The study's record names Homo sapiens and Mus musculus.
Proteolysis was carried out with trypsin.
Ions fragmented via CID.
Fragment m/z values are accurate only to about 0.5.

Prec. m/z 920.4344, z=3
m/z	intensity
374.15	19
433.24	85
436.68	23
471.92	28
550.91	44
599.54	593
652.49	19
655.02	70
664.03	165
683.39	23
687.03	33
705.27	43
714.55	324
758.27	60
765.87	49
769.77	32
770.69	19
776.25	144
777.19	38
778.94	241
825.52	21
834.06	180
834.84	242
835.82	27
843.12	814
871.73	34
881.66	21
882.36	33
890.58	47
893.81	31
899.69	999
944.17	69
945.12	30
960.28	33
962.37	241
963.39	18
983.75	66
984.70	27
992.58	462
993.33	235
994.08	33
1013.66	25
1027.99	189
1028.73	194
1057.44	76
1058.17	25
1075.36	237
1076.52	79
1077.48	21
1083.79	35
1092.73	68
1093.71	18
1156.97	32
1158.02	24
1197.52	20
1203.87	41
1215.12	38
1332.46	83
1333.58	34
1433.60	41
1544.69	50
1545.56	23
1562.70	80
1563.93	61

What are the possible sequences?
1) DSEDEEAWIQETEPSAASTHLGK[TMT6plex], 99%

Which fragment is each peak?
899.69  y15^2
843.12  y14^2
599.54  y10^2
992.58  y16^2
714.55  y12^2
962.37  b8
778.94  y13^2
1075.36  b9
1027.99  y17^2
834.06  y14-H2O^2
664.03  y11^2
776.25  b7
433.24  y2
1332.46  b11
1562.70  b13
1076.52  b9 M+1
1057.44  b9-H2O
1092.73  y18^2
758.27  b7-H2O
890.58  y15-H2O^2
550.91  y9^2
705.27  b6
1433.60  b12
777.19  b7 M+1
1333.58  b11 M+1
1156.97  y19^2
471.92  y7^2
1013.66  y8
683.39  y4
1197.52  y10
963.39  b8 M+1

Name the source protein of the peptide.
Spectrin alpha chain, erythrocytic 1 (Spta1, P08032, Mus musculus), residues 799 to 821.

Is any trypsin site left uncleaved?
No missed cleavages.

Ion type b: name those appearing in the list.
b6, b7, b8, b9, b11, b12 and b13.

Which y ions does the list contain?
y2, y4, y7, y8, y9, y10, y11, y12, y13, y14, y15, y16, y17, y18 and y19.